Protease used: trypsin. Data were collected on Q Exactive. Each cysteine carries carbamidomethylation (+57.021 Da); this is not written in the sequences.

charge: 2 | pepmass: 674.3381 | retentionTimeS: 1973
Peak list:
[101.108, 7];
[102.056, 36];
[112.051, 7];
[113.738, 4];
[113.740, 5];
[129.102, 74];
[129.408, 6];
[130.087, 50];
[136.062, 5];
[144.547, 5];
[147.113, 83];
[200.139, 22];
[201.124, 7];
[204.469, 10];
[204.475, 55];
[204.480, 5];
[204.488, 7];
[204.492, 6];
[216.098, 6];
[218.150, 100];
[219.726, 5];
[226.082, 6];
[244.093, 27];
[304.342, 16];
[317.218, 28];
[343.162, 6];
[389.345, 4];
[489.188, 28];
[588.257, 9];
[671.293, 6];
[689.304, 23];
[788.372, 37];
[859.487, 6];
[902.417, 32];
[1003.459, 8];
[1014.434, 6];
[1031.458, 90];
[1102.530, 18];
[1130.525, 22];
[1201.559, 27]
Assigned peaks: 147.113 is y1, 218.150 is y2, 317.218 is y3, 859.487 is y8, 489.188 is b4, 588.257 is b5, 689.304 is b6, 788.372 is b7, 902.417 is b8, 1031.458 is b9, 1130.525 is b10, 1201.559 is b11, 129.102 is y1-H2O, 130.087 is y1-NH3, 200.139 is y2-H2O, 201.124 is y2-NH3, 671.293 is b6-H2O, 1014.434 is b9-NH3, 1003.459 is a9, 1102.530 is a10, 216.098 is internal NE-CO, 226.082 is internal NE-H2O, 244.093 is internal NE, 343.162 is internal VNE, 101.108 is imm K, 102.056 is imm E
What it could be: {"RGCDVTVNEVAK": 0.99}
PTMs: only the fixed ones
Elemental formula: C54H94N18O20S
Precursor error: +0.3 ppm
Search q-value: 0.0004
Order taken from the database: R1-D4